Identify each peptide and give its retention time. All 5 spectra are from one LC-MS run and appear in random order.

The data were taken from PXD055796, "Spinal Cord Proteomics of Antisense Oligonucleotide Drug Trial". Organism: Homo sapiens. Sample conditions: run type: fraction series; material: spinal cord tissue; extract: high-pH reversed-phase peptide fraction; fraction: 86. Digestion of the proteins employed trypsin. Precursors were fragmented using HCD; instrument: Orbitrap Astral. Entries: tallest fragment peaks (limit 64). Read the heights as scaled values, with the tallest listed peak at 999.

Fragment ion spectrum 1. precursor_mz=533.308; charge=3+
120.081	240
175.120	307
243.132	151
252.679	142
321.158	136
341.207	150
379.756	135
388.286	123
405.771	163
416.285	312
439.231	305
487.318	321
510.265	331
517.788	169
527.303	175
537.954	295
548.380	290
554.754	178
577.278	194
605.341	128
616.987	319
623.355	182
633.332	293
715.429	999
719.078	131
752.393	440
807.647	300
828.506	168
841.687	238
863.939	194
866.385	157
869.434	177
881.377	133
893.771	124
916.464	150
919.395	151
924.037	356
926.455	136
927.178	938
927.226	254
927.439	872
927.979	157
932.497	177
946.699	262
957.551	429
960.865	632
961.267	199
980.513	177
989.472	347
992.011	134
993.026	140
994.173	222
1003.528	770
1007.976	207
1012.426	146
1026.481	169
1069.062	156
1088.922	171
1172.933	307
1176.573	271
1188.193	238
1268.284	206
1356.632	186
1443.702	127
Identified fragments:
- y1, 175.12
- y2-NH3, 321.16
- y3, 439.23
- b2-H2O, 487.32
- y4, 510.27
- precursor-H2O 3+, 527.30
- y5-H2O, 605.34
- y5, 623.36
- b4-H2O, 715.43
- y6, 752.39
- b5-H2O, 828.51
- b6-H2O, 957.55
- y8, 980.51
Best hit: [TMTpro]-LSLDIEIATYR (99%)
RT (min): 12.3

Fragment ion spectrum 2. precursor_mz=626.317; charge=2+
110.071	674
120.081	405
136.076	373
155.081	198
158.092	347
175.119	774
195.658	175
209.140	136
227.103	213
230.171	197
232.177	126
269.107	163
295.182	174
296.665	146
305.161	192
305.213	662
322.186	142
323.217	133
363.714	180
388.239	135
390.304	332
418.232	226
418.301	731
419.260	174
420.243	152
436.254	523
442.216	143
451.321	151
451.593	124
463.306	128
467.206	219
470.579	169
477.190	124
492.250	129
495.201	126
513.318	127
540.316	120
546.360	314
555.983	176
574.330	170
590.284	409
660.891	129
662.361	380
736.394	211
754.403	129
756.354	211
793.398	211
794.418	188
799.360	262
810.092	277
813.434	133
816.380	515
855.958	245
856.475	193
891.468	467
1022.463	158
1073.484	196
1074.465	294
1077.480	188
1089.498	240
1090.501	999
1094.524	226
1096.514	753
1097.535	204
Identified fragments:
- H immonium, 110.07
- F immonium, 120.08
- y1-NH3, 158.09
- y1, 175.12
- y2-NH3, 305.16
- intact tag, 305.21
- y2, 322.19
- b1, 436.25
- y3-NH3, 442.22
- int PEMH, 495.20
- y4, 590.28
- b3, 662.36
- b4, 793.40
- y6-NH3, 799.36
- y6, 816.38
Best hit: [TMTpro]-MPEMHFR (95%)
RT (min): 3.9

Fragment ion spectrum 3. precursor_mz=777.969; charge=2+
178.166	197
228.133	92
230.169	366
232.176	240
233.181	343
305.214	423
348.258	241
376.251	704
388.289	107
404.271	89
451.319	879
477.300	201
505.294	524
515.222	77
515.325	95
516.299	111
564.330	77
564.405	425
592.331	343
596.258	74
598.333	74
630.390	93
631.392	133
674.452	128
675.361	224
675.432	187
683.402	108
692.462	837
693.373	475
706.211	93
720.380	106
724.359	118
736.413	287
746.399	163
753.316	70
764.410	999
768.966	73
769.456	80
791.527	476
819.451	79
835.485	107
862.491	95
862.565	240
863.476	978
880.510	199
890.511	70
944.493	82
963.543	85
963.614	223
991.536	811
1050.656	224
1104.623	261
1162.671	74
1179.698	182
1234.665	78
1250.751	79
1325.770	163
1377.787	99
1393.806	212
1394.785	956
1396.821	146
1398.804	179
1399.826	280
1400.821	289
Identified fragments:
- int VQ, 228.13
- intact tag, 305.21
- a1, 348.26
- b1, 376.25
- y1, 451.32
- a2, 477.30
- b2, 505.29
- a3, 564.33
- y2, 564.41
- b3, 592.33
- y3-H2O, 674.45
- b4-H2O, 675.36
- y3-NH3, 675.43
- y3, 692.46
- b4, 693.37
- a5, 736.41
- b5-H2O, 746.40
- b5, 764.41
- precursor-H2O 2+, 768.97
- precursor-NH3 2+, 769.46
- y4, 791.53
- a6, 835.49
- y5, 862.57
- b6, 863.48
- a7, 963.54
- y6, 963.61
- b7, 991.54
- y7, 1050.66
- b8, 1104.62
- y8-NH3, 1162.67
- y8, 1179.70
Best hit: [TMTpro]-AESTAVQLK[TMTpro] (99%)
RT (min): 4.2

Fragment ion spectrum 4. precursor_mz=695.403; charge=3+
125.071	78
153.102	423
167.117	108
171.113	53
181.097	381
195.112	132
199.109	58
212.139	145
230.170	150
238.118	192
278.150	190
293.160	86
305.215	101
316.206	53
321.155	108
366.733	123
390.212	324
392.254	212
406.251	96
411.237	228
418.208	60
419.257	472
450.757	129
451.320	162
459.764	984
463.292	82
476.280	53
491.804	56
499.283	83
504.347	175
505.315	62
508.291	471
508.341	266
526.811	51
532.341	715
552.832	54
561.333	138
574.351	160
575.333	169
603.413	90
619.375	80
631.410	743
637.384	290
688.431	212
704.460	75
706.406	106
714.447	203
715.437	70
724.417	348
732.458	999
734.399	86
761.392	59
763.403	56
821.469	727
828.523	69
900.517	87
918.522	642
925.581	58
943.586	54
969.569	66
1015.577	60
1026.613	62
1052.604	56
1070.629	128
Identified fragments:
- intact tag, 305.22
- y5 2+, 411.24
- y1, 451.32
- y2, 508.34
- y3-H2O, 619.38
- y3, 637.38
- y4-H2O, 706.41
- y4, 724.42
- y5, 821.47
Best hit: [TMTpro]-SSTHNK[TMTpro]PSEGK[TMTpro] (98%)
RT (min): 4.9

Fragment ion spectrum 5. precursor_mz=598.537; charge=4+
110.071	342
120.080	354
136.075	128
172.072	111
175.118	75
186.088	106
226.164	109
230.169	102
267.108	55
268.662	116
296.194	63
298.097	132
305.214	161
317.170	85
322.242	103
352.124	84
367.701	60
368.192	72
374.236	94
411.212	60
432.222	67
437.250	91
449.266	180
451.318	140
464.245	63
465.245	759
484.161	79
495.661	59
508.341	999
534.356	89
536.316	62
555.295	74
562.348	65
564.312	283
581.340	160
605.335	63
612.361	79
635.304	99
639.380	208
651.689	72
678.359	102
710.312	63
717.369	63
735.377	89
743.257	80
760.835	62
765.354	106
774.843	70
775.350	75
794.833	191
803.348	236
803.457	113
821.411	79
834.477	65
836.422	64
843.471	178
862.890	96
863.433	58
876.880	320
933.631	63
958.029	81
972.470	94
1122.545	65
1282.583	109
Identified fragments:
- H immonium, 110.07
- F immonium, 120.08
- int NG, 172.07
- int GQ, 186.09
- y1 2+, 226.16
- int HE, 267.11
- int C[Carbamidomethyl]H, 298.10
- intact tag, 305.21
- a1, 437.25
- y1, 451.32
- b1, 465.25
- int C[Carbamidomethyl]HEG, 484.16
- y2, 508.34
- a2, 536.32
- y7 2+, 555.30
- b2, 564.31
- y8 2+, 635.30
- y3, 639.38
- b3, 678.36
- b9 2+, 710.31
- b4-H2O, 717.37
- b4, 735.38
- b10 2+, 774.84
- b10 2+ isotope, 775.35
- b11-NH3 2+, 794.83
- b11 2+, 803.35
- y5, 843.47
- b5, 863.43
- b12 2+, 876.88
- b7, 1122.55
- b8, 1282.58
Best hit: [TMTpro]-C[Carbamidomethyl]VNGQC[Carbamidomethyl]VC[Carbamidomethyl]HEGFMGK[TMTpro] (99%)
RT (min): 3.9